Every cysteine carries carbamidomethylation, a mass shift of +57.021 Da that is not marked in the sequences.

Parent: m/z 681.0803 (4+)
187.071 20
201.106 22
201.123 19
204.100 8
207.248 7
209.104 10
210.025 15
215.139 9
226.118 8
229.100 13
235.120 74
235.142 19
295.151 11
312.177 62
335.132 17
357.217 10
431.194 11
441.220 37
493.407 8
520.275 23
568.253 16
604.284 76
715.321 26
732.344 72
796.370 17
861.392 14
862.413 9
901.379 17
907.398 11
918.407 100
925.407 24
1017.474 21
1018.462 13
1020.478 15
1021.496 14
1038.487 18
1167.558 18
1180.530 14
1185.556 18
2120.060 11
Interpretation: HPMTTLDELFKDIYVGEQYEHR
Confidence: confident
Mods: none; Chemical formula: C122H181N31O38S; Theoretical neutral mass: 2720.2905 Da; Share of listed intensity explained: 82%; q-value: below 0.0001; Source protein: pyruvate dehydrogenase (acetyl-transferring) (LtaPh_1813400, A0A640KF87); Species: Leishmania tarentolae; Precursor neutral mass: 2720.292 Da; Stretches of unproven order: H1-P2, M3-T5, L6-D7, K11-I13, H21-R22
Peak annotations: 918.407 = y7, 604.284 = y4, 235.120 = b2, 732.344 = y5, 312.177 = y2, 441.220 = y3, 715.321 = y5-NH3, 925.407 = b8, 520.275 = int(KDIY), 201.106 = int(PM-CO), 1017.474 = y8, 187.071 = int(GE), 1038.487 = b9, 1185.556 = b10, 1167.558 = b10-H2O, 796.370 = b7, 901.379 = y7-NH3, 568.253 = b5, 1020.478 = b9-H2O, 1180.530 = y9, 861.392 = y6, 229.100 = int(PM), 431.194 = y6^2+, 907.398 = b8-H2O, 295.151 = y2-NH3, 215.139 = int(TL)

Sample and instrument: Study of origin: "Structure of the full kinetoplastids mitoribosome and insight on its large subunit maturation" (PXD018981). The study covers Leishmania tarentolae and Trypanosoma cruzi cruzi. Protease for the digest: trypsin. The peptides were measured on Q Exactive.